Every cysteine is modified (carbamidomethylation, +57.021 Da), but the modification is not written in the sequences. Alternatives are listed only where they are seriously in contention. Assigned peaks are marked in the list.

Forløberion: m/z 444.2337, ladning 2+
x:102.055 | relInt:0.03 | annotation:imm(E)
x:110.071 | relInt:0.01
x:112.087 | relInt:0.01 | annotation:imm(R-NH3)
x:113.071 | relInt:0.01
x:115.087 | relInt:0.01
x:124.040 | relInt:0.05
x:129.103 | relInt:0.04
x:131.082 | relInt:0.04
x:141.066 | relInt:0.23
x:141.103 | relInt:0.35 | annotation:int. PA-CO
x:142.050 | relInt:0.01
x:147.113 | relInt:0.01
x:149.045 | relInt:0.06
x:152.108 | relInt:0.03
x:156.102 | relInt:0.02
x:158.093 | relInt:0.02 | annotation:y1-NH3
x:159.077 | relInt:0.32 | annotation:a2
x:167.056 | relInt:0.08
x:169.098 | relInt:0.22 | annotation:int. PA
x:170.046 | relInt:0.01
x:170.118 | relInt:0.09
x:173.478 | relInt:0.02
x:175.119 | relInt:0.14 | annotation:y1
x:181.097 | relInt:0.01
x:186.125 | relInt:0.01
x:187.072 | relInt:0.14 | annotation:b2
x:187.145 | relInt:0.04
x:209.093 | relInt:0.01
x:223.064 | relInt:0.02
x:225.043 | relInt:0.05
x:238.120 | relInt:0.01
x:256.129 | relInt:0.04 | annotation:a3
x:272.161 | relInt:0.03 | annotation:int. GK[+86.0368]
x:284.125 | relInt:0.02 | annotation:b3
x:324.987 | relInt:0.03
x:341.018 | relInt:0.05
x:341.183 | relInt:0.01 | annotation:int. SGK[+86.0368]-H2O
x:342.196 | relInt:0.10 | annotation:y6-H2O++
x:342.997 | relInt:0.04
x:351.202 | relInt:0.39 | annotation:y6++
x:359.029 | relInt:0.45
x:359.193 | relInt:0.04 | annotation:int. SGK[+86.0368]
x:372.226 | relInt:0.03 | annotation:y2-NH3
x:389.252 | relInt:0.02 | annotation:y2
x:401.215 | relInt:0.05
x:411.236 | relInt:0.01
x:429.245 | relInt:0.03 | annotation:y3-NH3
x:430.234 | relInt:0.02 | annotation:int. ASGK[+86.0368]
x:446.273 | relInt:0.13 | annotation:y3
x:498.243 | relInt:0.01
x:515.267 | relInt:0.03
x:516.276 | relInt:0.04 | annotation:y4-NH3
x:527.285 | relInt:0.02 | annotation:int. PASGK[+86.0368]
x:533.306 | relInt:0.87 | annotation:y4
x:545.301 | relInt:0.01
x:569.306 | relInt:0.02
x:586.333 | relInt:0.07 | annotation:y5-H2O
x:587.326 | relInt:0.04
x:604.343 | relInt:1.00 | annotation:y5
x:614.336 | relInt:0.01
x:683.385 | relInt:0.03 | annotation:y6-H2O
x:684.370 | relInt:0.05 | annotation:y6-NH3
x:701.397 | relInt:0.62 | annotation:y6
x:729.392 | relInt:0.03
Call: GEPASGK[+86.0368]R - good
Elemental formula: C36H62N12O14
Precursor error: +2.3 ppm
Matched intensity: 74%
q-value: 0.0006
Protein match: Vesicle-fusing ATPase (Nsf, P46460)
Location: 162-169
Taxon: Mus musculus
Order not fixed by the main ion series: G1-E2

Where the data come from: This one is from Mus musculus. The protein sample was treated with trypsin for digestion. Spectra were recorded on Q Exactive Plus using HCD fragmentation.